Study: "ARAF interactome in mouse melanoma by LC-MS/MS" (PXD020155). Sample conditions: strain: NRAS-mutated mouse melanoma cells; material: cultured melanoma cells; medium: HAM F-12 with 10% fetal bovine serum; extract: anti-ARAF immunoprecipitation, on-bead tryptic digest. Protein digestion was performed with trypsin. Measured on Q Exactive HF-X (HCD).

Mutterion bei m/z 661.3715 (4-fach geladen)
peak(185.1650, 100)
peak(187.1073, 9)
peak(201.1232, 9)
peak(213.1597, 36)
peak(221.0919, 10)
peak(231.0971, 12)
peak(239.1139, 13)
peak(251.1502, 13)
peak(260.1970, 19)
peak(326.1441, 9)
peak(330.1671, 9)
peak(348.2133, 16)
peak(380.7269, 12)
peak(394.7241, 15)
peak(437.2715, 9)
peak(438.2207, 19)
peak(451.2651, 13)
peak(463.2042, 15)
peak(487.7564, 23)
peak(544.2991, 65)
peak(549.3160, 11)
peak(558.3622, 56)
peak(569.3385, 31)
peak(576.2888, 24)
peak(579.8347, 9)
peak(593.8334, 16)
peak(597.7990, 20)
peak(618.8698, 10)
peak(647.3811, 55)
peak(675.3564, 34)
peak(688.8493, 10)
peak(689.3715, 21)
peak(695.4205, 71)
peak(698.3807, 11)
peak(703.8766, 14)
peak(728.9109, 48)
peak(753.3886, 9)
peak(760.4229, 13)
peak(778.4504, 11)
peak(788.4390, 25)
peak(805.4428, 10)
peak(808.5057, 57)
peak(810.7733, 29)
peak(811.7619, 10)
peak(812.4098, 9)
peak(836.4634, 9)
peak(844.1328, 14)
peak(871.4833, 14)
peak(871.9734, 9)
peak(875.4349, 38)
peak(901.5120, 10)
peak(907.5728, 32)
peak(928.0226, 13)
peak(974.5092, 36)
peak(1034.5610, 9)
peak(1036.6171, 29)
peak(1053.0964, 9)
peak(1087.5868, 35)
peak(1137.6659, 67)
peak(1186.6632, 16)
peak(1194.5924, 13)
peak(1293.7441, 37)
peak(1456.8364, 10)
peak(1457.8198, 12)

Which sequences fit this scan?
IVSTHHLLADVYGVTEVLHGLQLK 99%

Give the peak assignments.
260.1970 = y2+, 558.3622 = y5+, 695.4205 = y6+, 348.2133 = y6++, 808.5057 = y7+, 907.5728 = y8+, 1036.6171 = y9+, 1137.6659 = y10+, 569.3385 = y10++, 618.8698 = y11++, 1293.7441 = y12+, 647.3811 = y12++, 728.9109 = y13++, 778.4504 = y14++, 871.4833 = y16++, 928.0226 = y17++, 1053.0964 = y19++, 810.7733 = y22+++, 213.1597 = b2+, 675.3564 = b6+, 788.4390 = b7+, 394.7241 = b7++, 451.2651 = b8++, 1087.5868 = b10+, 544.2991 = b10++, 1186.6632 = b11+, 593.8334 = b11++, 703.8766 = b13++, 185.1650 = a2+, 187.1073 = internal VS, 201.1232 = internal VT, 221.0919 = internal YG, 231.0971 = internal TE, 239.1139 = internal TH, 251.1502 = internal HL, 326.1441 = internal STH, 330.1671 = internal VTE, 463.2042 = internal STHH

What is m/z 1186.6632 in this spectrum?
You are looking at b11+ at m/z 1186.6632, which corresponds to the first 11 residues (IVSTHHLLADV), charge 1+.

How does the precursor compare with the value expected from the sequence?
Theory gives m/z 661.3721; the error is then -0.9 ppm.